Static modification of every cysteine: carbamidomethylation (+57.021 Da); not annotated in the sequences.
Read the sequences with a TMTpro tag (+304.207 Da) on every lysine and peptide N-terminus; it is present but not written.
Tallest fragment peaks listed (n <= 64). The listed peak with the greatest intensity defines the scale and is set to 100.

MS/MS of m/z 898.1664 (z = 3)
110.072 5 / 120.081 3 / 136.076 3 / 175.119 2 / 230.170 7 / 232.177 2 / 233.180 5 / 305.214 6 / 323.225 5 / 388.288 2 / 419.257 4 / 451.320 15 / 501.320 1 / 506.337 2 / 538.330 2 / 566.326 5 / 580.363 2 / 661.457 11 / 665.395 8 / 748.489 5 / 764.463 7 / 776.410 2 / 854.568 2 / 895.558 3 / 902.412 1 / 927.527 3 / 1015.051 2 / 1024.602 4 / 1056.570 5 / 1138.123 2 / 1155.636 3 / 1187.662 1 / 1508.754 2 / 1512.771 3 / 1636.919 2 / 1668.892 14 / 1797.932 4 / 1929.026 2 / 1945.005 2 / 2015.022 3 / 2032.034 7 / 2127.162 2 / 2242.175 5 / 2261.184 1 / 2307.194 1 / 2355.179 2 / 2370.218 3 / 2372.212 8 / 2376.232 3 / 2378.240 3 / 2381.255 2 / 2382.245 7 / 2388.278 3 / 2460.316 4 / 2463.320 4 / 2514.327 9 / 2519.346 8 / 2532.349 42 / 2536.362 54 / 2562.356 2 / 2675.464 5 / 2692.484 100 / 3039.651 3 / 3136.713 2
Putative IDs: {"NFVVYEVLREDEFSPLK": "99%"}
Mods: only the fixed ones; Monoisotopic mass: 2691.4769 Da; Intensity explained: 52%; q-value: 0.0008; Residues the ladder does not order: L8-D11, P15-L16
Peak identities: [(120.081, "immonium F"), (136.076, "immonium Y"), (305.214, "intact tag"), (419.257, "b1"), (451.320, "y1"), (538.330, "a2"), (566.326, "b2"), (661.457, "y3"), (665.395, "b3"), (748.489, "y4"), (764.463, "b4"), (895.558, "y5"), (927.527, "b5"), (1024.602, "y6"), (1056.570, "b6"), (1155.636, "b7"), (1636.919, "y11"), (1668.892, "b11"), (1797.932, "b12"), (1929.026, "y13"), (1945.005, "b13"), (2015.022, "b14-NH3"), (2032.034, "b14"), (2127.162, "y15"), (2242.175, "b16"), (2692.484, "precursor")]

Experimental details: Organism of origin: Python bivittatus. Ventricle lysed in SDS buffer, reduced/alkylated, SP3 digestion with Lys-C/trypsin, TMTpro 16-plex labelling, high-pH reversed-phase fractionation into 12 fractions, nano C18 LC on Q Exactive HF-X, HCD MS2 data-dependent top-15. Cleaved with trypsin. MS/MS acquired on Q Exactive HF-X. Charge deconvolution was applied to those fragments whose charge was readable.